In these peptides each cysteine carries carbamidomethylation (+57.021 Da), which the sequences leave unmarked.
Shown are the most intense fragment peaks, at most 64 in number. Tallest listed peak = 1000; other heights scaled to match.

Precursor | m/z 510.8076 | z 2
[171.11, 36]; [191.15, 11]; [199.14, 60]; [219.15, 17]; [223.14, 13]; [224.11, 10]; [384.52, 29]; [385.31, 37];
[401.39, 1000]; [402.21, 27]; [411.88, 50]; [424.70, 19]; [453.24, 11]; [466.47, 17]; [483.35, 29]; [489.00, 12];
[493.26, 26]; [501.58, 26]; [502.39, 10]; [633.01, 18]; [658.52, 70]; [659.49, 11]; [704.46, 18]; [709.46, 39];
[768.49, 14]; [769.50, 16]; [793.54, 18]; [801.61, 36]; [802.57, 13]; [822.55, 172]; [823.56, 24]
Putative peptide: VVLYNIATK
ID confidence: high
Molecular formula: C48H81N11O13
Calculated monoisotopic mass: 1019.6015 Da
Mass error: -0.9 ppm
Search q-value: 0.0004
Species: Trypanosoma brucei
Precursor neutral mass: 1019.601 Da
Peak assignments: {"y6": 709.46, "y7": 822.55, "y7 2+": 411.88, "b2": 199.14, "a2": 171.11, "y7 isotope": 823.56}

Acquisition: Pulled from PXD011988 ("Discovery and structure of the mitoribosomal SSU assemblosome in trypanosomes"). This one is from Trypanosoma brucei brucei TREU927. Affinity-purified small subunit assembly intermediate of the Trypanosoma brucei mitochondrial ribosome was analysed by LC-MS/MS to inventory mitoribosomal proteins and maturation factors. The inventory supported a cryo-EM structure. No comparison groups are designed. Recorded for this sample: strain: TREU927; material: affinity-purified mitoribosomal small subunit assembly intermediate. The digest was prepared with trypsin. The data come from LTQ Orbitrap Elite. MS2 resolution: low (0.5 m/z tolerance).